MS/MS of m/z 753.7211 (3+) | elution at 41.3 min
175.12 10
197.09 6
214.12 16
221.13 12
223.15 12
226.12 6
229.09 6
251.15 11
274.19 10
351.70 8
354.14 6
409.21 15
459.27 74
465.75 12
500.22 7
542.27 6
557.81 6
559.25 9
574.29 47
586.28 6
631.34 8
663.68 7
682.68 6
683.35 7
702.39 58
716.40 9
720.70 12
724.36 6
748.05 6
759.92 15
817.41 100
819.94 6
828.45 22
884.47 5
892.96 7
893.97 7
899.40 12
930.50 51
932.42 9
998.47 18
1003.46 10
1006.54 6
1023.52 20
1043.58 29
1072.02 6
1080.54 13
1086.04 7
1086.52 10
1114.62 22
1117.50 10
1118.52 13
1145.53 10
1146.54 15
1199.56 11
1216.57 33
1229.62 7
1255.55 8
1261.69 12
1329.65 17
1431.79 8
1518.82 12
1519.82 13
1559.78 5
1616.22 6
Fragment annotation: 175.12 y1 +R, 459.27 y4 +GNI, 574.29 y5 +D, 702.39 y6 +K, 351.70 y6(2+), 817.41 y7 +D, 409.21 y7(2+), 930.50 y8 +I, 465.75 y8(2+), 1043.58 y9 +L, 1114.62 y10 +A, 557.81 y10(2+), 1261.69 y11 +F, 631.34 y11(2+), 1431.79 y13 +GL, 716.40 y13(2+), 1518.82 y14 +S, 759.92 y14(2+), 828.45 y15(2+) +H, 1023.52 y19(2+), 682.68 y19(3+), 1080.54 y20(2+) +N, 720.70 y20(3+), 214.12 b2 +VN, 998.47 b10, 1145.53 b11 +F, 1216.57 b12 +A, 1329.65 b13 +L, 1072.02 y20-NH3(2+), 197.09 b2-NH3, 748.05 p-NH3(3+), 229.09 int NGG, 354.14 int EHS, 1519.82 y14+i
Best match: VNGGFEHSGLFALIDKDGNIR, 99%
Theoretical neutral mass: 2258.1444 Da | Error: -1.3 ppm | Intensity explained: 74% | Cleavages seen: 14 of 20 | From protein: Electron transport protein SCO1/SenC (Fjoh_1663, A5FJC0) | Location: 174-194 | Species: Flavobacterium johnsoniae | Neutral mass: 2258.141 Da

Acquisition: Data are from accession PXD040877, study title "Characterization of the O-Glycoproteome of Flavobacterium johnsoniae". The sample derives from Flavobacterium johnsoniae UW101. The sample: strain: UW101; extract: SDS-PAGE gel bands, trypsin digest. Digested with trypsin. Spectra were acquired on Orbitrap Fusion Lumos.